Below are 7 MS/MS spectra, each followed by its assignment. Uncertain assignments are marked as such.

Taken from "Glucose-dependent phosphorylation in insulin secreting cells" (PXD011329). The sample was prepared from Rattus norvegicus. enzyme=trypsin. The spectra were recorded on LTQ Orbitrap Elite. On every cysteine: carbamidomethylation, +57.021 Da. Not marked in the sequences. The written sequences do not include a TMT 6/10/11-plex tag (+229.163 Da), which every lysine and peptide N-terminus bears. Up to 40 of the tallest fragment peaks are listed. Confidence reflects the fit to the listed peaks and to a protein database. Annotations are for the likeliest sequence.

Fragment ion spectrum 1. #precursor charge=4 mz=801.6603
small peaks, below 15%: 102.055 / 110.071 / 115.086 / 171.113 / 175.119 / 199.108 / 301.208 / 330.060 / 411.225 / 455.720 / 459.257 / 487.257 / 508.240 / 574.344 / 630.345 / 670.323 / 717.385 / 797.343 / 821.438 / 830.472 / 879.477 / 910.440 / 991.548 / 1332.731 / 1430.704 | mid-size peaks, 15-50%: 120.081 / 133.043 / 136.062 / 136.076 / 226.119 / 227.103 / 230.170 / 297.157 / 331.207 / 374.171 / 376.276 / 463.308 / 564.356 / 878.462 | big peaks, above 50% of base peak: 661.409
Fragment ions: y1 (376.276), y2 (463.308), y3 (564.356), y4 (661.409), y4^2+ (331.207), y5 (821.438), y5^2+ (411.225), y6 (878.462), y7 (991.548), b1 (301.208), b4-98 (630.345), b5-98 (717.385), b5-18 (797.343), b6-98 (830.472), b6-18 (910.440), int. LG (171.113), int. PT (199.108), int. PQ (226.119), int. PE (227.103), int. PQA (297.157), int. PEF (374.171), int. PEFI (487.257), int. PQAPEF (670.323), imm. E (102.055), imm. F (120.081), imm. C(cam) (133.043), imm. Y (136.076), tag ion (230.170)
Potential peptides: {"APS(ph)YSISSTLNPQAPEFILGCPTSK": 0.95}
Error: +2.9 ppm; Intensity explained: 83%; Protein match: Ubiquitin carboxyl-terminal hydrolase 10 (Usp10, Q3KR59); Location: 73-97; Residues whose order the peaks leave open: P2-I18

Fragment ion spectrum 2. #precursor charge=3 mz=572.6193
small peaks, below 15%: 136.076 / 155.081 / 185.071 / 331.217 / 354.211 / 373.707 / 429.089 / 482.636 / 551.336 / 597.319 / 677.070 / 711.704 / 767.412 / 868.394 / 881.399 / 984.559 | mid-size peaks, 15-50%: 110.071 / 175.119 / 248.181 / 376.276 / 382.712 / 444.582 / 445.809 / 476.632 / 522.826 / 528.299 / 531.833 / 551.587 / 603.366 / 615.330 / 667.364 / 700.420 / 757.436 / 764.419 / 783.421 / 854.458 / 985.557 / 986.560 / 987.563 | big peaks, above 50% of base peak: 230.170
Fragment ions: y1 (376.276), y4 (667.364), y5 (764.419), y5^2+ (382.712), b1 (331.217), b6 (881.399), y4-64 (603.366), y5-64 (700.420), y5-18^2+ (373.707), b3-18 (528.299), b4-98 (615.330), b6-98 (783.421), b7-98 (854.458), tag ion (230.170)
Potential peptides: {"TQSS(ph)PAAPGSM(ox)K": 0.50, "TQS(ph)SPAAPGSM(ox)K": 0.50}
The fragments leave the site open.
Protein match: Histone deacetylase (Hdac5, A0A8I6G4R8); Location: 649-660

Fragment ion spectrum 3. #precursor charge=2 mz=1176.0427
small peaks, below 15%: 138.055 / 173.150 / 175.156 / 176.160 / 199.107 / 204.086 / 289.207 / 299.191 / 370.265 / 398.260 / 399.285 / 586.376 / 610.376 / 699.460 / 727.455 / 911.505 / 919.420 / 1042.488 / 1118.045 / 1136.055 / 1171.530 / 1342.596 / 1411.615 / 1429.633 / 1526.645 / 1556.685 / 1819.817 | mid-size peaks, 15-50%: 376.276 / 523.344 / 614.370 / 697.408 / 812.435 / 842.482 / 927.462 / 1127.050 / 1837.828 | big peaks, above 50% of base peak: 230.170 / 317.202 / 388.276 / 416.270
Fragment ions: y1 (376.276), y2 (523.344), y3 (610.376), y4 (697.408), y5 (812.435), y6 (927.462), y7 (1042.488), y8 (1171.530), y10 (1342.596), b1 (317.202), b2 (416.270), b4 (614.370), b5 (727.455), b6 (842.482), y11-98 (1411.615), y12-98 (1526.645), y15-98 (1837.828), y15-98^2+ (919.420), b2-18 (398.260), b7-98 (911.505), b13-98 (1556.685), a1 (289.207), a2 (388.276), a4 (586.376), a5 (699.460), p-98^2+ (1127.050), int. PT (199.107), tag ion (230.170)
Potential peptides: {"SVPTIDS(ph)GNEDDDSSFK": 0.99}
Error: +3.8 ppm; Intensity explained: 90%; Residues whose order the peaks leave open: P3-T4, G8-N9

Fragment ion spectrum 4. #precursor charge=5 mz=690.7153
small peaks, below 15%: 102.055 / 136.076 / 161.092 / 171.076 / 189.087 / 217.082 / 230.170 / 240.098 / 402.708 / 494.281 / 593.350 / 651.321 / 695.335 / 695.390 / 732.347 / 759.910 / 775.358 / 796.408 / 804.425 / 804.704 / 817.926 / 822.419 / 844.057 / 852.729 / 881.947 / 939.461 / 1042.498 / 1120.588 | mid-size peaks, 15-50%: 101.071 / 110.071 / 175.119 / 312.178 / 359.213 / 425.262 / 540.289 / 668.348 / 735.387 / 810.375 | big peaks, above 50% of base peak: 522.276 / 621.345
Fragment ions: y1 (175.119), y2 (312.178), y3 (425.262), y4 (540.289), y5 (668.348), y6 (796.408), y9 (1120.588), y11^2+ (695.390), y12^2+ (759.910), y14^2+ (881.947), y15^2+ (939.461), b1 (359.213), b2 (522.276), b3 (621.345), b4 (735.387), b5 (822.419), y5-17 (651.321), y17-98^2+ (1042.498), a2 (494.281), a3 (593.350), int. ST-28 (161.092), int. ST-18 (171.076), int. ST (189.087), int. SE (217.082), imm. Q (101.071), imm. E (102.055), imm. H (110.071), imm. Y (136.076), tag ion (230.170)
Potential peptides: {"EYVNSTSEES(ph)HDEDEIRPVQQQDLHR": 0.70, "EYVNSTS(ph)EESHDEDEIRPVQQQDLHR": 0.15, "EYVNST(ph)SEESHDEDEIRPVQQQDLHR": 0.10}
The fragments leave the site open.
Protein match: Outer mitochondrial transmembrane helix translocase (Atad1, Q505J9); Location: 313-338

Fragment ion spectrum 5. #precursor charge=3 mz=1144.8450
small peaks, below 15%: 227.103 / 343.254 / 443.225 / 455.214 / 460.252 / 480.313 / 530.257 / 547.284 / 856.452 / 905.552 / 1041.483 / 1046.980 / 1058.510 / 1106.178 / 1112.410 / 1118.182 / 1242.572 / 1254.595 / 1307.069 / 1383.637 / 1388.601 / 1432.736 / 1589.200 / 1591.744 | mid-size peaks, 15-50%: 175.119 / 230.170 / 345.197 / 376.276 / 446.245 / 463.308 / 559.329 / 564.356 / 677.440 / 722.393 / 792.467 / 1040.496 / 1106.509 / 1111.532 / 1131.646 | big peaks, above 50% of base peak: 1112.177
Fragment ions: y1 (175.119), y4 (460.252), y5 (547.284), y11 (1254.595), y12 (1383.637), b1 (345.197), b2 (446.245), b3 (559.329), b4 (722.393), b7 (1040.496), b8 (1111.532), b9 (1242.572), y4-17 (443.225), y5-17 (530.257), y19-98^2+ (1046.980), y24-98^2+ (1307.069), y25-98^2+ (1388.601), p-98^3+ (1112.177), tag ion (230.170)
Potential peptides: {"DTLYSCAAMPNSAS(ph)RDEFPCGFVSPTSR": 0.45, "DTLYSCAAMPNS(ph)ASRDEFPCGFVSPTSR": 0.45}
The fragments leave the site open.
Protein match: Dedicator of cytokinesis 11 (Dock11, A0A0G2JV16); Location: 1198-1225

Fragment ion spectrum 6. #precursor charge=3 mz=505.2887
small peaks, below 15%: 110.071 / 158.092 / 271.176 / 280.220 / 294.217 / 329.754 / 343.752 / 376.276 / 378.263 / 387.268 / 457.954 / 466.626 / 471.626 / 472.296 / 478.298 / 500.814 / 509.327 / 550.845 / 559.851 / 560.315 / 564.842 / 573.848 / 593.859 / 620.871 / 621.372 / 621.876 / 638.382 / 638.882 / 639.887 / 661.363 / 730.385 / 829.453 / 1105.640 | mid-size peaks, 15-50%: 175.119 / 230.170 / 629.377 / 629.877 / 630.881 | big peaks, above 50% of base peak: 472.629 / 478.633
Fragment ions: y1 (175.119), y5 (560.315), y6 (661.363), b1^2+ (294.217), b2^2+ (343.752), y1-17 (158.092), y2-17 (271.176), y7-98 (730.385), y8-98 (829.453), b3-98^2+ (378.263), b6-98^2+ (500.814), b7-98^2+ (564.842), p-98^3+ (472.629), tag ion (230.170)
Potential peptides: {"KVS(ph)TSGQIR": 0.98}
Error: +0.8 ppm; Intensity explained: 42%; Residues whose order the peaks leave open: S5-I8

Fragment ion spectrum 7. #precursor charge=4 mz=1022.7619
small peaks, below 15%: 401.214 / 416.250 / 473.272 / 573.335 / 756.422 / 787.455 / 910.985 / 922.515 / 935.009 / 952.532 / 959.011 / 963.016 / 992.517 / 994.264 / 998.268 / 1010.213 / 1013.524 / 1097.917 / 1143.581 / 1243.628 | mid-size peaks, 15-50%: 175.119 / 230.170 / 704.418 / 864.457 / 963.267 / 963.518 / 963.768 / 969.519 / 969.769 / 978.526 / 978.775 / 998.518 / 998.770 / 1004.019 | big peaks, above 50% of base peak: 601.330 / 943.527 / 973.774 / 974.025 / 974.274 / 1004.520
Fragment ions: y1 (175.119), y3 (401.214), y10^2+ (704.418), y15^2+ (992.517), b1 (416.250), b2 (473.272), b3 (601.330), y12-98^2+ (787.455), y15-98^2+ (943.527), b6-98 (864.457), b12-98^2+ (756.422), b15-98^2+ (910.985), b17-98^2+ (1004.019), a3 (573.335), p-98^4+ (998.268), tag ion (230.170), p-98^4+ iso1 (998.518), p-98^4+ iso2 (998.770), b17-98^2+ iso1 (1004.520)
Potential peptides: {"WGQPPS(ph)PTPVPRPPDADPNTPS(ph)PKPLEGRPER": 0.75, "WGQPPSPT(ph)PVPRPPDADPNTPS(ph)PKPLEGRPER": 0.10}
The fragments leave the site open.
Protein match: Chromodomain-helicase-DNA-binding protein 4 (Chd4, E9PU01); Location: 510-541